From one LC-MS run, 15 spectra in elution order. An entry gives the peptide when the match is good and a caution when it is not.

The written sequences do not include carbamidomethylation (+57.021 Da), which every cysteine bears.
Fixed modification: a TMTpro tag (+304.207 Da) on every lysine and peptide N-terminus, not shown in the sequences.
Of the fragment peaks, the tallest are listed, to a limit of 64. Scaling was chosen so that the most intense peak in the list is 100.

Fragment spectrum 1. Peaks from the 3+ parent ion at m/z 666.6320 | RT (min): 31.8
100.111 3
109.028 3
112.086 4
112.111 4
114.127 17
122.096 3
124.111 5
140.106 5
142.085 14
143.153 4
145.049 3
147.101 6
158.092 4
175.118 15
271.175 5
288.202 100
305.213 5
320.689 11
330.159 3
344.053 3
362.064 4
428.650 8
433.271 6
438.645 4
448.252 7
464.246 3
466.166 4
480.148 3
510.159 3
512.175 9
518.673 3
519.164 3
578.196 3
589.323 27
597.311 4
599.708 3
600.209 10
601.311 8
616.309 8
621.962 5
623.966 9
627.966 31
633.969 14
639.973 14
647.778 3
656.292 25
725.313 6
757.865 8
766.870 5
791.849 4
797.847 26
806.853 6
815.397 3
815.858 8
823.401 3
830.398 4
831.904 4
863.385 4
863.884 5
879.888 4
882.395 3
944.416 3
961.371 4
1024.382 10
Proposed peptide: QSS[Phospho]PPRNNY[Phospho]SDLR [80%]; QS[Phospho]SPPRNNY[Phospho]SDLR [10%]
Identified fragments for the first candidate: 112.086: immonium R-NH3 | 158.092: y1-NH3 | 175.118: y1 | 271.175: y2-NH3 | 288.202: y2 | 305.213: tag ion | 433.271: b1 | 589.323: b3-H3PO4 | 633.969: prec-H3PO4^3 | 647.778: y10-NH3^2 | 656.292: y10^2 | 806.853: b11-H3PO4^2 | 863.385: b5-H2O | 961.371: y7

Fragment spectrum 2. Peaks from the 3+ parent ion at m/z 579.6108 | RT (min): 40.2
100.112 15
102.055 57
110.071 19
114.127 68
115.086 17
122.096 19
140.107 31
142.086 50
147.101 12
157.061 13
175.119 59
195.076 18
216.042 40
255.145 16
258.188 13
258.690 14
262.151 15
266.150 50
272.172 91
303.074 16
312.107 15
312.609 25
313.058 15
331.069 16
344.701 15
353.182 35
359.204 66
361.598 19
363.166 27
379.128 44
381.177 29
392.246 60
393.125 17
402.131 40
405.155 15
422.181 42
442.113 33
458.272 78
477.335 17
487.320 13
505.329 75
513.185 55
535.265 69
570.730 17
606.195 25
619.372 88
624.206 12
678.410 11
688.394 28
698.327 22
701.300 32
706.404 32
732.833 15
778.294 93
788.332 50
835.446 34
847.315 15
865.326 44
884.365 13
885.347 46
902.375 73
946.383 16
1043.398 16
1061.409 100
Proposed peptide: SLNSENSY[Phospho]VSPR [99%]
Identified fragments: 102.055: immonium E | 175.119: y1 | 216.042: immonium Y(ph) | 255.145: y2-NH3 | 272.172: y2 | 359.204: y3 | 392.246: b1 | 458.272: y4 | 477.335: a2 | 487.320: b2-H2O | 505.329: b2 | 619.372: b3 | 678.410: a4 | 688.394: b4-H2O | 701.300: y5 | 706.404: b4 | 788.332: y6 | 835.446: b5 | 884.365: y7-H2O | 885.347: y7-NH3 | 902.375: y7

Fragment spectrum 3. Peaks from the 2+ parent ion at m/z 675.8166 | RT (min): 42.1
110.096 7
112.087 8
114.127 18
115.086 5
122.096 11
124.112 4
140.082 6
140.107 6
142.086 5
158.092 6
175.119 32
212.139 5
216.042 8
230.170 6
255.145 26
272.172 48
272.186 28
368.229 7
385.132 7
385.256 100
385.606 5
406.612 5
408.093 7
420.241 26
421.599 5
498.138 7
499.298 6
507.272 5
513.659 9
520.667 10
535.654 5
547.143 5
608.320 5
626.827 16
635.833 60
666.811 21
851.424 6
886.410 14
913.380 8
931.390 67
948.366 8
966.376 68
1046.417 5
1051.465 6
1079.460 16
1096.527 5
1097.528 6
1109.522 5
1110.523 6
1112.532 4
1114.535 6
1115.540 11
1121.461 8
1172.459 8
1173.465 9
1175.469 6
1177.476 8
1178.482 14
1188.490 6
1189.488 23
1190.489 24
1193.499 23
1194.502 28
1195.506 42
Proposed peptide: DSTY[Phospho]DLPR [99%]
Identified fragments: 112.087: immonium R-NH3 | 158.092: y1-NH3 | 175.119: y1 | 216.042: immonium Y(ph) | 255.145: y2-NH3 | 272.172: y2 | 368.229: y3-NH3 | 385.256: y3 | 420.241: b1 | 507.272: b2 | 547.143: int STY[Phospho]D | 608.320: b3 | 626.827: prec-H3PO4^2 | 666.811: prec-H2O^2 | 913.380: y7-H2O | 931.390: y7 | 948.366: b5-H2O | 966.376: b5 | 1051.465: a6 | 1079.460: b6

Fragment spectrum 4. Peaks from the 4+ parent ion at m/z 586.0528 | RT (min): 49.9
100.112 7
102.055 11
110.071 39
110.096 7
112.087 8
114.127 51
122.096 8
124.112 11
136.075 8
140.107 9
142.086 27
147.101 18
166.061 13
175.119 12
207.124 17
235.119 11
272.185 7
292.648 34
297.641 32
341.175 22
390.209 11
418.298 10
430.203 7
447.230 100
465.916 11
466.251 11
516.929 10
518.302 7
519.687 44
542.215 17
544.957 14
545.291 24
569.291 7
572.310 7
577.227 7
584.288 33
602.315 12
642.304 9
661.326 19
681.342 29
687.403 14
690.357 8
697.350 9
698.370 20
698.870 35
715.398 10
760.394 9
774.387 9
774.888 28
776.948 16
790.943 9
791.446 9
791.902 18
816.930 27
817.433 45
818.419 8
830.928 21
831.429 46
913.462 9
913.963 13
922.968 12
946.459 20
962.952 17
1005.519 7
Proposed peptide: LY[Phospho]VGEPHRGPGLPHGGTGR [99%]
Identified fragments: 102.055: immonium E | 110.071: immonium H | 112.087: immonium R-NH3 | 136.075: immonium Y | 175.119: y1 | 207.124: int PH-CO | 235.119: int PH | 292.648: y6^2 | 341.175: y7^2 | 390.209: y4 | 418.298: b1 | 430.203: y5-NH3 | 447.230: y5 | 465.916: y14^3 | 466.251: y14^3 13C | 545.291: int PHRGP | 572.310: y12-H2O^2 | 584.288: y6 | 602.315: int PHRGPG | 661.326: b2 | 681.342: y7 | 697.350: b9^2 | 698.370: y14^2 | 760.394: b3 | 774.387: b11^2 | 830.928: b12^2 | 946.459: b5 | 1005.519: y11

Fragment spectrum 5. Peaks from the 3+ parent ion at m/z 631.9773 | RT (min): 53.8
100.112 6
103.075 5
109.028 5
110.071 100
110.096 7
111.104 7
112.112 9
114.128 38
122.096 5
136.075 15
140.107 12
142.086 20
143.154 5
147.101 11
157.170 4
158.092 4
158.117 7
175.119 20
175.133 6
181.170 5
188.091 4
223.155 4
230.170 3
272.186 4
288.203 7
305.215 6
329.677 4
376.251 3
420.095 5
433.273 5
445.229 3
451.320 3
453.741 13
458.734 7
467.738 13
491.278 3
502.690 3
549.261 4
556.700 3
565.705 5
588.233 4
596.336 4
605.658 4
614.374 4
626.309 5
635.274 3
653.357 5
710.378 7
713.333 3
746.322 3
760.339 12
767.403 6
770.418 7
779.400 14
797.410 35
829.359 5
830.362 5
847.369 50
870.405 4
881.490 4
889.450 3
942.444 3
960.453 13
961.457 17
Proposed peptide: AGYGGSHISGY[Phospho]ATLR [99%]
Identified fragments: 110.071: immonium H | 136.075: immonium Y | 158.092: y1-NH3 | 175.119: y1 | 288.203: y2 | 305.215: tag ion | 376.251: b1 | 433.273: b2 | 458.734: b7-H2O^2 | 467.738: b7^2 | 549.261: y9^2 | 596.336: b3 | 653.357: b4 | 710.378: b5 | 760.339: y6 | 779.400: b6-H2O | 797.410: b6 | 829.359: y7-H2O | 830.362: y7-H2O 13C | 847.369: y7 | 942.444: y8-H2O | 960.453: y8

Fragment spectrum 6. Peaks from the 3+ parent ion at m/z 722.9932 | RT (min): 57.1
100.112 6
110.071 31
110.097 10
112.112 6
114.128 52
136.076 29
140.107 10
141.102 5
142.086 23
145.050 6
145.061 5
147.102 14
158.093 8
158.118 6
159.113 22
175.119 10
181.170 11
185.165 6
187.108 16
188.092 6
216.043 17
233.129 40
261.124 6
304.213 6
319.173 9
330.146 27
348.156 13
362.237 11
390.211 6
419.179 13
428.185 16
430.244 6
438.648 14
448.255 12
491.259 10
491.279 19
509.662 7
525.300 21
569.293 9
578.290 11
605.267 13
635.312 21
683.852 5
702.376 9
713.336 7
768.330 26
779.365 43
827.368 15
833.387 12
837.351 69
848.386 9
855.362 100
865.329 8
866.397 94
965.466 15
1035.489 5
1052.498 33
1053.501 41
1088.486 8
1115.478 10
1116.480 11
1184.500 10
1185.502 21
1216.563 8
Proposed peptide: GY[Phospho]YSPYSVSGSGSTAGSR [70%]; GYY[Phospho]SPYSVSGSGSTAGSR [30%]
Identified fragments for the first candidate: 136.076: immonium Y | 145.061: int SG | 158.093: y1-NH3 | 159.113: int SV-CO | 175.119: y1 | 187.108: int SV | 216.043: immonium Y(ph) | 233.129: int PY-CO | 261.124: int PY | 319.173: y3 | 330.146: int YSP-H2O | 348.156: int YSP | 362.237: b1 | 390.211: y4 | 491.259: y5 | 578.290: y6 | 605.267: b2 | 635.312: y7 | 768.330: b3 | 779.365: y9 | 827.368: a4 | 837.351: b4-H2O | 848.386: y10-H2O | 855.362: b4 | 866.397: y10 | 965.466: y11 | 1052.498: y12 | 1053.501: y12 13C | 1115.478: b6 | 1116.480: b6 13C | 1184.500: b7-H2O

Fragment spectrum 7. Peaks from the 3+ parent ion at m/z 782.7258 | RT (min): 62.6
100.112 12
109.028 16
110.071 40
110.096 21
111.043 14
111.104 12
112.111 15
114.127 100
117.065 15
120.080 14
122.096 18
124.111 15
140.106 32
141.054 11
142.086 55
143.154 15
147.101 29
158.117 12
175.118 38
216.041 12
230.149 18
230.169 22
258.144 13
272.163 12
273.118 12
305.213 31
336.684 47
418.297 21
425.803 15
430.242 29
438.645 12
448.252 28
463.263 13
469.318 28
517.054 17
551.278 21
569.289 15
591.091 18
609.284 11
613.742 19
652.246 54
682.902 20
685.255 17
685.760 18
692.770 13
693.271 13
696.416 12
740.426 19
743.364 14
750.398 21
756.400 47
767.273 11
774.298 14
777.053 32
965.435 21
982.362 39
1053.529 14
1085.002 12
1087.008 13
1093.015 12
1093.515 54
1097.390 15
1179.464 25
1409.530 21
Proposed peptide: LKSPSQDNTDSY[Phospho]FR [99%]
Identified fragments: 120.080: immonium F | 175.118: y1 | 216.041: immonium Y(ph) | 305.213: tag ion | 418.297: b1 | 425.803: b2^2 | 469.318: b3^2 | 652.246: y4 | 682.902: b7^2 | 767.273: y5 | 777.053: prec-NH3^3 | 982.362: y7 | 1097.390: y8 | 1409.530: y11

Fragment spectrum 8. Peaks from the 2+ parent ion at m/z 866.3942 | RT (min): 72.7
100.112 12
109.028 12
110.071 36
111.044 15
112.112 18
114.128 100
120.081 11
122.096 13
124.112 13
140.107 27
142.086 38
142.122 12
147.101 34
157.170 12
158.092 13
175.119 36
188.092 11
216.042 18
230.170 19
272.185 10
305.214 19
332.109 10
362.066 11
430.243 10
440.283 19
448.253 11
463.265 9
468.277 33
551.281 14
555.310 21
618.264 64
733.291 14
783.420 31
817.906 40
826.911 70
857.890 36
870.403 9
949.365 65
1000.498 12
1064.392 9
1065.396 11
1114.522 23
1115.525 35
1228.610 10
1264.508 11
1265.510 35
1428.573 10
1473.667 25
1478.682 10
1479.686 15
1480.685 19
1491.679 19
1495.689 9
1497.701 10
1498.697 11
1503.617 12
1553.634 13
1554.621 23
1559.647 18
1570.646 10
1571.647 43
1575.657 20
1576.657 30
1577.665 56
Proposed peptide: YSLDSEDLY[Phospho]SR [99%]
Identified fragments: 158.092: y1-NH3 | 175.119: y1 | 216.042: immonium Y(ph) | 305.214: tag ion | 332.109: int DSE | 440.283: a1 | 468.277: b1 | 555.310: b2 | 618.264: y4 | 733.291: y5 | 783.420: b4 | 949.365: y7 | 1064.392: y8 | 1065.396: y8 13C | 1114.522: b7 | 1264.508: y10

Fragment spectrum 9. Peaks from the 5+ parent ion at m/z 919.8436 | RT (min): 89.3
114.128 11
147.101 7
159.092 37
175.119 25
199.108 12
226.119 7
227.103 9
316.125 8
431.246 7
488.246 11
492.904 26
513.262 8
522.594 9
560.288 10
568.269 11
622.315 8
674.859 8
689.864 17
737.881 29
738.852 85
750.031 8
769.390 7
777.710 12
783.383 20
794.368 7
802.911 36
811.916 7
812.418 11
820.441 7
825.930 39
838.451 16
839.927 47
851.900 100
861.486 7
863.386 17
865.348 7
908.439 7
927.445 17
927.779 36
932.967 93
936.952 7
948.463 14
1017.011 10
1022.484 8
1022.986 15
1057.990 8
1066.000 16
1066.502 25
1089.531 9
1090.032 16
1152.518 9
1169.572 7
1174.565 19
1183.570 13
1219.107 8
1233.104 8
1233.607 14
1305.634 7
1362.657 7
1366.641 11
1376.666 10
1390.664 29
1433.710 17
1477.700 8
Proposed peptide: RREDALSSEGCLWPSESTVSGNGIPEPQVY[Phospho]APPRPTDR [90%]
Identified fragments: 159.092: immonium W | 175.119: y1 | 199.108: int PT | 226.119: int PQ | 227.103: int PE | 316.125: int SGNG | 431.246: b4^2 | 488.246: y4 | 492.904: y12^3 | 522.594: b11^3 | 560.288: b12^3 | 568.269: y14^3 | 622.315: b13^3 | 674.859: b9^2 | 738.852: y12^2 | 777.710: y21^3 | 783.383: b11^2 | 794.368: y13-H2O^2 | 820.441: y7-H2O | 838.451: y7 | 839.927: b12^2 | 851.900: y14^2 | 861.486: b4 | 908.439: y15^2 | 927.445: b23^3 | 927.779: b23^3 13C | 932.967: b13^2 | 936.952: y16^2 | 1022.484: y18^2 | 1022.986: y18^2 13C | 1066.000: y19^2 | 1066.502: y19^2 13C | 1089.531: b16^2 | 1090.032: b16^2 13C | 1152.518: y9 | 1174.565: b18-H2O^2 | 1183.570: b18^2 | 1233.104: b19^2 | 1233.607: b19^2 13C | 1390.664: b23^2

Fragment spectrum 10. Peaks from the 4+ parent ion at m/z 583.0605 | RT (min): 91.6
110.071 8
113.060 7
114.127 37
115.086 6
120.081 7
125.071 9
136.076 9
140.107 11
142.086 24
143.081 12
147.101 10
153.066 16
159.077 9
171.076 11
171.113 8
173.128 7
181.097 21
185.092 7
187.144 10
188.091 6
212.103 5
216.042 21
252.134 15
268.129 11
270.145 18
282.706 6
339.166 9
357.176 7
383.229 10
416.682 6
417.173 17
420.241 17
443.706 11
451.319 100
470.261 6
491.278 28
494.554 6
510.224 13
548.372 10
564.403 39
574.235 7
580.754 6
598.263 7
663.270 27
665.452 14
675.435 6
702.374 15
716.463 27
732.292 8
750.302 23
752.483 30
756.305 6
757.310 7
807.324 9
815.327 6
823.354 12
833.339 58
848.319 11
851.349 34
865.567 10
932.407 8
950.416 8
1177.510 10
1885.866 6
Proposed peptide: DY[Phospho]STVSASPTALSTLK [99%]
Identified fragments: 136.076: immonium Y | 159.077: int SA | 185.092: int SP | 216.042: immonium Y(ph) | 252.134: int PTA-H2O | 270.145: int PTA | 282.706: y2^2 | 357.176: int ASPT | 383.229: int PTAL | 420.241: b1 | 451.319: y1 | 470.261: int PTALS | 564.403: y2 | 663.270: b2 | 665.452: y3 | 732.292: b3-H2O | 750.302: b3 | 752.483: y4 | 823.354: a4 | 833.339: b4-H2O | 851.349: b4 | 865.567: y5 | 932.407: b5-H2O | 950.416: b5 | 1177.510: b8-H2O

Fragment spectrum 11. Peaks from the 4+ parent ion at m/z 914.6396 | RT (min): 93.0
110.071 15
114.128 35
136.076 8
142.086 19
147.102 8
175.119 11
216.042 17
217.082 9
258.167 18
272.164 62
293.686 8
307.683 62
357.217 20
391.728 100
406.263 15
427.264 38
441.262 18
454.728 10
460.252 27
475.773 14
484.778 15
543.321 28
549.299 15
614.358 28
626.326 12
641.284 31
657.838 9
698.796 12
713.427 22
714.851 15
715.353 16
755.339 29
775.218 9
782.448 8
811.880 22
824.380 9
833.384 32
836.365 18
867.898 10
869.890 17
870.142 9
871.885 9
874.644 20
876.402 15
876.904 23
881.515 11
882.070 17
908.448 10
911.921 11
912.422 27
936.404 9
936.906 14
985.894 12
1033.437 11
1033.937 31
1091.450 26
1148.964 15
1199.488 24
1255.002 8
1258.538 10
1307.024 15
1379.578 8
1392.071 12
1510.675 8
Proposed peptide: THAVS[Phospho]VSETDDY[Phospho]AEIIDEEDTYTM[Oxidation]PSTR [95%]
Identified fragments: 110.071: immonium H | 136.076: immonium Y | 175.119: y1 | 216.042: immonium Y(ph) | 217.082: int SE | 272.164: b2^2 | 307.683: b3^2 | 357.217: b4^2 | 391.728: b5-H3PO4^2 | 406.263: b1 | 441.262: b6-H3PO4^2 | 460.252: y4 | 484.778: b7-H3PO4^2 | 543.321: b2 | 549.299: b8-H3PO4^2 | 614.358: b3 | 713.427: b4 | 714.851: b11-H3PO4^2 | 715.353: b11-H3PO4^2 13C | 782.448: b5-H3PO4 | 836.365: b12-H3PO4^2 | 871.885: b13-H3PO4^2 | 881.515: b6-H3PO4 | 908.448: y8-CH4SO | 936.404: b14-H3PO4^2 | 936.906: b14-H3PO4^2 13C | 1199.488: y10-NH3

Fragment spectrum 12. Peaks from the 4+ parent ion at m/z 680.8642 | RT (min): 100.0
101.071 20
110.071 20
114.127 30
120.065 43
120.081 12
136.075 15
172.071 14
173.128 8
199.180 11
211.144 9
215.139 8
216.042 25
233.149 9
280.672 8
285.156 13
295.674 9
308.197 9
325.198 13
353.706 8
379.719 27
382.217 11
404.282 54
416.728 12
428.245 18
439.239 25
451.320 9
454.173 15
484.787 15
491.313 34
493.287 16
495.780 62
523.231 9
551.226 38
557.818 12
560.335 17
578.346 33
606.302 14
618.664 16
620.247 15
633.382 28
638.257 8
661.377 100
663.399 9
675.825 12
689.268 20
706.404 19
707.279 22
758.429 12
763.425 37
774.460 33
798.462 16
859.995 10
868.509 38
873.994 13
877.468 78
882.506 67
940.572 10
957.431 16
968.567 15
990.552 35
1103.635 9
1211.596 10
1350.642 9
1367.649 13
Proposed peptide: VSSQGNLIPARPAPAPPLY[Phospho]SSLT [95%]
Identified fragments: 101.071: immonium Q | 120.065: y1 | 136.075: immonium Y | 215.139: y2-H2O | 216.042: immonium Y(ph) | 233.149: y2 | 285.156: int GNL | 308.197: int PPL | 325.198: int PAR | 404.282: b1 | 454.173: int PLY[Phospho] | 491.313: b2 | 493.287: int PARPA | 551.226: int PPLY[Phospho] | 560.335: b3-H2O | 578.346: b3 | 638.257: int PPLY[Phospho]S | 706.404: b4 | 763.425: b5 | 798.462: b13^2 | 873.994: b15-NH3^2 | 877.468: b6 | 882.506: b15^2 | 957.431: y8 | 990.552: b7 | 1103.635: b8

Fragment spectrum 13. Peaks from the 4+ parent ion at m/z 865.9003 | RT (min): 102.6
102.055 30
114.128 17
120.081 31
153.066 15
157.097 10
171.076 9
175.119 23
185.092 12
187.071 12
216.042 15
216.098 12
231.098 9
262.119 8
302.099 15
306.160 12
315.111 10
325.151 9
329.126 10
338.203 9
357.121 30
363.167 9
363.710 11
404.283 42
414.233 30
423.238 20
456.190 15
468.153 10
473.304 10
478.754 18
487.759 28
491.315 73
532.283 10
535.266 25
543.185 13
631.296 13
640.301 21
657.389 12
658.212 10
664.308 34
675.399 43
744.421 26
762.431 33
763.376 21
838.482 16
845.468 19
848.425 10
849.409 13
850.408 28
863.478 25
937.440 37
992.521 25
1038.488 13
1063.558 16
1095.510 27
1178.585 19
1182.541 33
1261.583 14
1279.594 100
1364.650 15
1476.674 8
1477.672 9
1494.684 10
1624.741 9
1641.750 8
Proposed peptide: VSPSSTEADGELY[Phospho]VFNTPSGTSSVETQMR [95%]; VSPSSTEADGELYVFNT[Phospho]PSGTSSVETQMR [5%]
Identified fragments for the first candidate: 102.055: immonium E | 120.081: immonium F | 157.097: int SP-CO | 175.119: y1 | 185.092: int SP | 187.071: int AD | 216.042: immonium Y(ph) | 216.098: int NT | 231.098: int TE | 262.119: int FN | 302.099: int DGE | 306.160: y2 | 329.126: int LY[Phospho]-CO | 357.121: int LY[Phospho] | 363.167: int FNT | 404.283: b1 | 456.190: int LY[Phospho]V | 473.304: b2-H2O | 491.315: b2 | 535.266: y4 | 543.185: int GELY[Phospho] | 631.296: y12-H2O^2 | 640.301: y12^2 | 657.389: b4-H2O | 664.308: y5 | 675.399: b4 | 744.421: b5-H2O | 762.431: b5 | 763.376: y6 | 845.468: b6-H2O | 850.408: y7 | 863.478: b6 | 937.440: y8 | 992.521: b7 | 1038.488: y9 | 1063.558: b8 | 1095.510: y10 | 1178.585: b9 | 1182.541: y11 | 1261.583: y12-H2O | 1279.594: y12 | 1364.650: b11 | 1476.674: y14-H2O | 1477.672: y14-H2O 13C | 1494.684: y14 | 1641.750: y15

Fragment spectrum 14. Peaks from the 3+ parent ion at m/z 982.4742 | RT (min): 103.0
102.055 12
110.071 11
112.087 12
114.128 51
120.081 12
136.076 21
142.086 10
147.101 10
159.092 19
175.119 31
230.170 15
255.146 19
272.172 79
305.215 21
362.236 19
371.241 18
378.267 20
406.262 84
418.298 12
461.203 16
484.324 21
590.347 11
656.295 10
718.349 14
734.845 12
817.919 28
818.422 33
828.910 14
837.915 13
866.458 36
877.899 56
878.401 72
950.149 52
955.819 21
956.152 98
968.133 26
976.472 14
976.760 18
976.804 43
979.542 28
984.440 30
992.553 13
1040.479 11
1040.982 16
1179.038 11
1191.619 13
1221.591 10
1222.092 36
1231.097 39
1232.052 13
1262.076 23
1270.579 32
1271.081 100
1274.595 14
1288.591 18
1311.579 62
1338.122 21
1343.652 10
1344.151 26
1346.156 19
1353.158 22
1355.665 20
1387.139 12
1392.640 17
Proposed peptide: TPSFELPDASERPPTY[Phospho]CELVPR [75%]; TPSFELPDASERPPT[Phospho]YCELVPR [15%]
Identified fragments for the first candidate: 102.055: immonium E | 112.087: immonium R-NH3 | 120.081: immonium F | 136.076: immonium Y | 175.119: y1 | 255.146: y2-NH3 | 272.172: y2 | 305.215: tag ion | 371.241: y3 | 378.267: a1 | 406.262: b1 | 461.203: int PSFE | 484.324: y4 | 590.347: b3 | 656.295: y10^2 | 817.919: b12^2 | 818.422: b12^2 13C | 866.458: b5 | 877.899: y14^2 | 878.401: y14^2 13C | 976.472: prec-H2O^3 | 976.804: prec-NH3^3 | 979.542: b6 | 1040.479: y17^2 | 1040.982: y17^2 13C | 1191.619: b8 | 1262.076: y21-NH3^2 | 1270.579: y21^2 | 1311.579: y10

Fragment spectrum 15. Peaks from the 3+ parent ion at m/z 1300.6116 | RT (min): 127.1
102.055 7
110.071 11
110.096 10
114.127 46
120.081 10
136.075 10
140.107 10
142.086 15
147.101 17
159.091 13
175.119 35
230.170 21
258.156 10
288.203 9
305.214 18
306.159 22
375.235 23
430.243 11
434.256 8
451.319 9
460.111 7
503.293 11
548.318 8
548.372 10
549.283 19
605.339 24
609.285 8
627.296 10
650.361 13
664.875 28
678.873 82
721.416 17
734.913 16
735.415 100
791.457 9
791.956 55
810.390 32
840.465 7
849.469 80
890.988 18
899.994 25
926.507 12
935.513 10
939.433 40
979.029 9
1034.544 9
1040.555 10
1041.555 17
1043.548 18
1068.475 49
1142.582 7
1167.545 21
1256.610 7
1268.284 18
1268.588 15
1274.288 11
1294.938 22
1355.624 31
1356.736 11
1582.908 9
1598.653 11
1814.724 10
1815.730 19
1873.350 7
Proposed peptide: EDKNNFLIDTASESEY[Phospho]STVEECFQSLR [98%]
Identified fragments: 102.055: immonium E | 120.081: immonium F | 136.075: immonium Y | 175.119: y1 | 288.203: y2 | 305.214: tag ion | 375.235: y3 | 434.256: b1 | 460.111: int SEY[Phospho] | 503.293: y4 | 548.318: b4^2 | 549.283: b2 | 605.339: b5^2 | 650.361: y5 | 678.873: b6^2 | 735.415: b7^2 | 791.956: b8^2 | 810.390: y6 | 840.465: b9-H2O^2 | 849.469: b9^2 | 890.988: b10-H2O^2 | 899.994: b10^2 | 926.507: b11-H2O^2 | 935.513: b11^2 | 939.433: y7 | 979.029: b12^2 | 1034.544: b13-H2O^2 | 1043.548: b13^2 | 1068.475: y8 | 1142.582: b15-H2O^2 | 1167.545: y9 | 1268.588: y10 | 1294.938: prec-NH3^3 | 1355.624: y11 | 1356.736: b6 | 1582.908: b8 | 1598.653: y12 | 1814.724: y14 | 1815.730: y14 13C

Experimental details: Material from Homo sapiens was analysed. Recorded for this sample: strain: Panc 04.03; material: pancreatic cancer cells. Proteins were cut into peptides with trypsin. Acquisition details: instrument Orbitrap Exploris 480, fragmentation HCD.